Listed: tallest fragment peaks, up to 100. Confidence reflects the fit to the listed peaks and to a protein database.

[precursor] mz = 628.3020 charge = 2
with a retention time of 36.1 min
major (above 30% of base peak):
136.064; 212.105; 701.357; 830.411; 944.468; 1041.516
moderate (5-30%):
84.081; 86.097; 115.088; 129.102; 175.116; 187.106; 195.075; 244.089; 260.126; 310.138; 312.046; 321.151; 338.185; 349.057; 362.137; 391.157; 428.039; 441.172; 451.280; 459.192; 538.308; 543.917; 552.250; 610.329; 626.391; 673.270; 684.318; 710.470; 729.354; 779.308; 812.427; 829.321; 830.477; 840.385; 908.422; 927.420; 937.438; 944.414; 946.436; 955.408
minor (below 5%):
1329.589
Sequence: DVPNEYSIYR (99%)
Chemical formula: C56H82N14O19 | Theoretical neutral mass: 1254.5881 Da | Share of listed intensity explained: 47% | Bonds covered: 8 of 9 | Order taken from the database: D1-V2
Assigned peaks: {"L/I immonium": 86.097, "y1": 175.116, "a2": 187.106, "internal-PN": 212.105, "y2-NH3": 321.151, "y2": 338.185, "y3": 451.280, "y4": 538.308, "y5-NH3": 684.318, "y5": 701.357, "y6-H2O": 812.427, "y6": 830.411, "y7-NH3": 927.420, "y7": 944.468, "y8": 1041.516}

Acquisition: Digestion: trypsin.